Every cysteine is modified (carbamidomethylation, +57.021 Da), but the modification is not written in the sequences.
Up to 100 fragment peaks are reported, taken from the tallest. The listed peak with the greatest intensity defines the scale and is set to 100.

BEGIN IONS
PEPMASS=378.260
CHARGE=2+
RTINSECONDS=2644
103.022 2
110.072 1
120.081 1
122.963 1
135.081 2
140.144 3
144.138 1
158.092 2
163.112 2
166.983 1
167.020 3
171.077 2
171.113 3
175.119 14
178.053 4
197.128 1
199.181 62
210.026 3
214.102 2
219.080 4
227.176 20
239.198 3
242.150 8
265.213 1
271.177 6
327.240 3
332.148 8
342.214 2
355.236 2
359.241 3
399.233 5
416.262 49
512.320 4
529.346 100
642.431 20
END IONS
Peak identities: 529.346 y5; 199.181 a2; 416.262 y4; 642.431 y6; 227.176 b2; 175.119 y1; 242.150 IGA internal; 271.177 y2-NH3; 399.233 y4-NH3; 512.320 y5-NH3; 359.241 y3; 171.113 IG internal; 158.092 y1-NH3; 355.236 LIGA internal; 342.214 y3-NH3
Best candidate: LLIGAIR - confident
Modifications: none | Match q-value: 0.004

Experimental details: Cleavage enzyme: trypsin. Recorded with HCD fragmentation (instrument: Q Exactive).